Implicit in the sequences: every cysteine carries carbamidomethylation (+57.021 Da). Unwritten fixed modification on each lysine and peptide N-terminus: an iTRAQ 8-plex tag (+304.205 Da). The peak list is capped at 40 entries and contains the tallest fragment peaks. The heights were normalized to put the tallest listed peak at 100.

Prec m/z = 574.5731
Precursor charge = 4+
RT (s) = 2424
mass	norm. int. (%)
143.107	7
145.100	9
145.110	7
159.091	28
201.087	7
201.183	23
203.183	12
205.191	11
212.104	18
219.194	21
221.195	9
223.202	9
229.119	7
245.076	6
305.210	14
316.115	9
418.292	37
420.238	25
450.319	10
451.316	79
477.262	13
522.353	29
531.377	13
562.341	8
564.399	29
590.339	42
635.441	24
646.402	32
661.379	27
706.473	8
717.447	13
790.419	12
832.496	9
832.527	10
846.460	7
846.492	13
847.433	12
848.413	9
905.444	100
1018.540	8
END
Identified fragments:
- y1 +K, 451.316
- y2 +A, 522.353
- y5 +PNV, 832.527
- b1 +L, 418.292
- b2 +I, 531.377
- b3 +D, 646.402
- b4 +A, 717.447
- b5 +E, 846.492
- int DAE, 316.115
- immonium W, 159.091
- whole tag, 305.210
Interpretation: LIDAETTASAWPNVAK [0.99]
Intensity explained: 36% | Backbone bonds with an ion: 8 of 15 | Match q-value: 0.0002 | Protein match: Triokinase/FMN cyclase (TKFC, A0ABI8AB51) | Taxon: Felis catus | Stretches of unproven order: T6-W11, P12-V14
Another precursor seems to contribute: DGLAEDLAALK, charge 3, m/z 575.33; its peaks: b2 477.262, y2 564.399, b3 590.339, b4 661.379, y4 706.473, b5 790.419, b6 905.444

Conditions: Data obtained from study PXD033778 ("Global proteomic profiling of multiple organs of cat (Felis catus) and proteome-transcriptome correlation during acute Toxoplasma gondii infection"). This one is from Felis catus. Conditions of this sample: time: 7 days post-infection. The enzyme used for digestion was trypsin. Data were collected on TripleTOF 5600.